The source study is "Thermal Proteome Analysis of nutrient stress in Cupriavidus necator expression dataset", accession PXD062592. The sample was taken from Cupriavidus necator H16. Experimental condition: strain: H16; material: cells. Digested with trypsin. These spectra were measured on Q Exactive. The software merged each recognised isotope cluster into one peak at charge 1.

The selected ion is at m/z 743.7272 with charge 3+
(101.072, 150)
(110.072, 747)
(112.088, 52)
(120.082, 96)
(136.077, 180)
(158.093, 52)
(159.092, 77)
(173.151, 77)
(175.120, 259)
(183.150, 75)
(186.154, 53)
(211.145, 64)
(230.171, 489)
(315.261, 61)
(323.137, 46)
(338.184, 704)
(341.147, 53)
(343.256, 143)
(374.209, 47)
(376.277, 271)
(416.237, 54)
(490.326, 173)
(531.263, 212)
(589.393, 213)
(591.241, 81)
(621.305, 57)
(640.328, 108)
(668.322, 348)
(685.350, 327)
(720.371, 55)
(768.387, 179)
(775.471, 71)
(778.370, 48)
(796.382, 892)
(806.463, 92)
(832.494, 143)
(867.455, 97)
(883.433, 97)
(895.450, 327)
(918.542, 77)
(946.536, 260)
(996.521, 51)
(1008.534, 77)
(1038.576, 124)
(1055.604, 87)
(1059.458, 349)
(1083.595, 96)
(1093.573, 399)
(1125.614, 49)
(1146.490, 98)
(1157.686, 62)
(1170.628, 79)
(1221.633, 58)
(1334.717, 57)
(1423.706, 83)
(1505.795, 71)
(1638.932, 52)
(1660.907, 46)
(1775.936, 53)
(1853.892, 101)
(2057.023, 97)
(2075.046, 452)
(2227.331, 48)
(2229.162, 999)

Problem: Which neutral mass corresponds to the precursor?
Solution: A neutral mass of 2228.160 Da follows from (m/z − 1.00728) × 3.

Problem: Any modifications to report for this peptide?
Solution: Yes. To be listed: a TMT 6/10/11-plex tag on the N-terminus.

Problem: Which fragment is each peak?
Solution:
y1: 175.120
y5: 621.305
y6: 720.371
y7: 883.433
y8: 996.521
y9: 1093.573
y10: 1221.633
y11: 1334.717
b2: 416.237
b3: 531.263
b4: 668.322
b5: 796.382
b6: 895.450
b7: 1008.534
y1-NH3: 158.093
b5-H2O: 778.370
a4: 640.328
a5: 768.387
a6: 867.455
parent: 2229.162
int(PLY): 374.209
imm. Q: 101.072
imm. H: 110.072
imm. R-NH3: 112.088
imm. Y: 136.077
tag ion: 230.171

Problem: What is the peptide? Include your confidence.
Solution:
1. [TMT6plex]-ADDHQVLQPLYVSVMER (90%)

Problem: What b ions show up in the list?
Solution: b2, b3, b4, b5, b6 and b7.

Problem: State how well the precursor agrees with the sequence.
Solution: The theoretical m/z is 743.7227, which gives an error of +6.1 ppm.